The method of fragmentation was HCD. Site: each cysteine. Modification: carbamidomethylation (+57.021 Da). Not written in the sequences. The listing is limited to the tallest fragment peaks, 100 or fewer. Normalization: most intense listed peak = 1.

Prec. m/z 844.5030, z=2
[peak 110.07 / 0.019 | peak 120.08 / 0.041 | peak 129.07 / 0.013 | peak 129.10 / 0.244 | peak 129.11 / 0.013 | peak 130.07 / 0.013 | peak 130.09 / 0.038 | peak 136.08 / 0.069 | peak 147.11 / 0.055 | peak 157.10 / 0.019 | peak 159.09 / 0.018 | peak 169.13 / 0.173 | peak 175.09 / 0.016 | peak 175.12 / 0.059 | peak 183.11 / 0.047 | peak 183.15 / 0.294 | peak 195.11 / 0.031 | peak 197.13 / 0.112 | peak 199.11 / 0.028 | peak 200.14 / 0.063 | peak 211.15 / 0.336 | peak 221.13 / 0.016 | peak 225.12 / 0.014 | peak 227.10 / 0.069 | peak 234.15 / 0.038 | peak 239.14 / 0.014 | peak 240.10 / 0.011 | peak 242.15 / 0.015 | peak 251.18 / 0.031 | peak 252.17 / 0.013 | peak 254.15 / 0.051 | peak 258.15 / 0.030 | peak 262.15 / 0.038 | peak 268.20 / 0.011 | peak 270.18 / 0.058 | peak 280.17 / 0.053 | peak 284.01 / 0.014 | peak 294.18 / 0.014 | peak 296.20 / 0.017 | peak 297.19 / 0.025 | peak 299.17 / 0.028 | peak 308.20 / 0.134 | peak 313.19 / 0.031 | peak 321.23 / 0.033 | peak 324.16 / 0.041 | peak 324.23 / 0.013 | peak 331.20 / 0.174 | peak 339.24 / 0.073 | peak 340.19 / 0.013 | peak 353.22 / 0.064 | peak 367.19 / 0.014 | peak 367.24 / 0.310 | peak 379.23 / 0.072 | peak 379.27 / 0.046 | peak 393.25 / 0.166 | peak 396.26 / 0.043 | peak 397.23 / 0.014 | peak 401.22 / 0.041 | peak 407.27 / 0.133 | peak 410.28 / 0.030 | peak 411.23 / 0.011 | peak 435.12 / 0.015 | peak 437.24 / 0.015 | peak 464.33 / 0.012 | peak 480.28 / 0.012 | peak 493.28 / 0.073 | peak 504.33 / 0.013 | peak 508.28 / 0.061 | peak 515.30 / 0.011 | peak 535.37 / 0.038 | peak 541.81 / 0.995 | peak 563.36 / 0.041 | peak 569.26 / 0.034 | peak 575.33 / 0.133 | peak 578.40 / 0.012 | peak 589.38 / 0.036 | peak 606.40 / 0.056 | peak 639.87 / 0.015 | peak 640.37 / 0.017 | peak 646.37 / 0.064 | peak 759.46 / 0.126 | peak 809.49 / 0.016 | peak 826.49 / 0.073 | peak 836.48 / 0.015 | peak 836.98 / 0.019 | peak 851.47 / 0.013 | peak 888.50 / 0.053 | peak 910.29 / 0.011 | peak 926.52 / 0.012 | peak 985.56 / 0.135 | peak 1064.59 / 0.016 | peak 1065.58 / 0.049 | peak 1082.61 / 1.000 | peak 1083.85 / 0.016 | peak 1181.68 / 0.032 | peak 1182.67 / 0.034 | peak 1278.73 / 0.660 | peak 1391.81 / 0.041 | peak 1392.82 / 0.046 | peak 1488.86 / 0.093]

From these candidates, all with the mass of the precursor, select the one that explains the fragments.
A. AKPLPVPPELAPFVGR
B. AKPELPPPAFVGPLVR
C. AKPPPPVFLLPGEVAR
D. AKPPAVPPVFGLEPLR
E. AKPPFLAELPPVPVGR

Option A, AKPLPVPPELAPFVGR.

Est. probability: 99%
Peak annotations: 1082.61 is y10; 541.81 is y10++; 1278.73 is y12; 211.15 is int PL; 183.15 is int PL-CO; 129.10 is int VG-CO; 169.13 is int PV-CO; 393.25 is b4-NH3; 985.56 is y9; 308.20 is int PLP; 575.33 is y5; 407.27 is int PLPV; 759.46 is y7; 197.13 is int PV; 1488.86 is y14; 493.28 is y9++; 339.24 is int KPL; 227.10 is int PE; 646.37 is y6; 200.14 is b2; 508.28 is int PPELA; 175.12 is y1; 606.40 is b6; 888.50 is y8; 280.17 is b3-NH3; 1065.58 is y10-NH3; 183.11 is b2-NH3; 1392.82 is y13 M+1; 324.16 is int PPE; 1391.81 is y13; 120.08 is imm F; 589.38 is b6-NH3; 1181.68 is y11; 195.11 is int PP; 410.28 is b4; 199.11 is int PE-CO; 297.19 is b3; 157.10 is int VG; 640.37 is y12++ M+1; 1064.59 is y10-H2O; 639.87 is y12++; 437.24 is int PPEL; 294.18 is int PVP; 129.11 is imm R; 504.33 is int PLPVP; 340.19 is int PEL; 578.40 is a6; 411.23 is int PELA